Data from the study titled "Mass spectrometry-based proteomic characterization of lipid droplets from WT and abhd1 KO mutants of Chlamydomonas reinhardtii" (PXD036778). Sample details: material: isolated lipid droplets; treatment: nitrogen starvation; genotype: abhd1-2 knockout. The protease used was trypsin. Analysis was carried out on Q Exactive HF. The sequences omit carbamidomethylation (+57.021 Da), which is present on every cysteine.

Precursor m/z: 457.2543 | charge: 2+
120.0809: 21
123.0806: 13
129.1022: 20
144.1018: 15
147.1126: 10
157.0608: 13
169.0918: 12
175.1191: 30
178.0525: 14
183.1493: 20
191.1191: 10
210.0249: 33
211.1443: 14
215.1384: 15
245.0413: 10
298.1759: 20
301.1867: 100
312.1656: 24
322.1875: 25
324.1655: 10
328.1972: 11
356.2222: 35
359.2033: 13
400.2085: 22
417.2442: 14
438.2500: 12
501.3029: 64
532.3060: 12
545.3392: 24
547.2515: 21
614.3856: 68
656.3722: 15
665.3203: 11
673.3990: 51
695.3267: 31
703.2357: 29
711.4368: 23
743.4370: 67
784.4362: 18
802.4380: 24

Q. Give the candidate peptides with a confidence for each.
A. SDPLSLPGK
Reliability: very strong, 99%

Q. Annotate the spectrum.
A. 129.1022 y1-H2O | 147.1126 y1 | 298.1759 internal PLS | 301.1867 y3 | 356.2222 y7^2 | 501.3029 y5 | 614.3856 y6 | 711.4368 y7